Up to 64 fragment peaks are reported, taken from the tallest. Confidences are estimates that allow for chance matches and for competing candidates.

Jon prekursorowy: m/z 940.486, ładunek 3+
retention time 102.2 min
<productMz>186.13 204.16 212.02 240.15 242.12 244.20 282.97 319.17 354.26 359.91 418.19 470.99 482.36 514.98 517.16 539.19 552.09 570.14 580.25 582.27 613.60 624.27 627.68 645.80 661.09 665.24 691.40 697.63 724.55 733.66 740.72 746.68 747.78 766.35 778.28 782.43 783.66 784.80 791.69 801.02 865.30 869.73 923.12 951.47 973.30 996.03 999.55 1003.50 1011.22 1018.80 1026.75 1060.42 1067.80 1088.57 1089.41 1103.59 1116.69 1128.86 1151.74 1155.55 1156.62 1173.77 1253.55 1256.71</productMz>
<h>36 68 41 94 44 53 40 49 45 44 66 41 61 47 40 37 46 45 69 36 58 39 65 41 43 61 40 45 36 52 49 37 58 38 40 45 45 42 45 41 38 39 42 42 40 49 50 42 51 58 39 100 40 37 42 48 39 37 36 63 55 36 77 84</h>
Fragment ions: 186.13 y2-H2O | 204.16 y2 | 319.17 y3 | 418.19 y4 | 580.25 b4 | 733.66 b14-H3PO4^2 | 782.43 b14^2 | 996.03 b18^2 | 1003.50 b8 | 1011.22 b20-H3PO4^2 | 1067.80 b21-H3PO4^2 | 1116.69 b21^2 or b9 | 1253.55 b10 | 1256.71 y13
Plausible peptides:
  RNT(ph)QPVLNLHPAAAPTNDAGLAVVDGK, 99%
Modifications: phosphorylation on T3 | Elemental formula: C118H196N37O41P | Explained intensity: 25% | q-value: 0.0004 | Precursor neutral mass: 2818.436 Da | Order not fixed by the main ion series: R1-Q4, P5-N8, L9-H10, P11-A14, P15-D18, A19-V23, G26-K27

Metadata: The analysed material came from Saccharomyces cerevisiae. Enzyme: trypsin. Data acquired on Orbitrap Fusion Lumos. Fragment masses are of low resolution, good to about 0.5 m/z.